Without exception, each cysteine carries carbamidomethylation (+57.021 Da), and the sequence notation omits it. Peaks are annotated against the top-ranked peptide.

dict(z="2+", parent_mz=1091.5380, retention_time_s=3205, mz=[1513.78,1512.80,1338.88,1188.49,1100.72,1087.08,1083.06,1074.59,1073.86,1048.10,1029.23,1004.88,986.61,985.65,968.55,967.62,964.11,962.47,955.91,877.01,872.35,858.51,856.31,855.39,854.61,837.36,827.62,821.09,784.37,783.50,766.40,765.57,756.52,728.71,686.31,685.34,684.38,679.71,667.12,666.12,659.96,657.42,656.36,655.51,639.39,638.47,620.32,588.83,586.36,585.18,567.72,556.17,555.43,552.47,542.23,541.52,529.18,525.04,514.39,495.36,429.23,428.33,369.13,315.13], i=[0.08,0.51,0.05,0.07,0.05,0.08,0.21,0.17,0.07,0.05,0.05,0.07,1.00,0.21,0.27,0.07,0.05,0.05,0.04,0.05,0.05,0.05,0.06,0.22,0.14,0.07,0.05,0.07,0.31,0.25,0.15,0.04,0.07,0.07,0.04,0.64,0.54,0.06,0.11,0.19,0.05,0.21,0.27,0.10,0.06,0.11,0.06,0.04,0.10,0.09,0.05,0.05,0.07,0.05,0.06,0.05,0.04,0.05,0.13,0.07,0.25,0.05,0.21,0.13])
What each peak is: 315.13: b2; 369.13: y3; 429.23: b3; 514.39: a4; 542.23: b4; 684.38: y6-H2O; 685.34: y6-NH3; 686.31: y6-NH3 isotope; 821.09: y14++; 1188.49: y10; 1512.80: y13; 1513.78: y13 isotope
Proposed peptides:
  WQNIKPQVDEIEFADGHR, 99%
Molecular formula: C97H144N28O30 | Calculated mass: 2181.0603 Da | Error: +0.5 ppm | Explained intensity: 31% | Cleavages seen: 6 of 17 | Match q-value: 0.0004 | Protein match: Adenosylhomocysteinase (ahcY, A9VYP7) | Protein's organism: Methylorubrum extorquens

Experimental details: The sample derives from Methylorubrum extorquens PA1. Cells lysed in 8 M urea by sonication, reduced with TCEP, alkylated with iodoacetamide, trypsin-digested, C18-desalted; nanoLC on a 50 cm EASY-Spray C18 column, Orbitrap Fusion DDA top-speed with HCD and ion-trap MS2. Conditions of this sample: strain: PA1; material: bacterial cells. Enzymatic digestion was performed using trypsin. Acquisition: HCD on Orbitrap Fusion. Fragment m/z values are accurate only to about 0.5.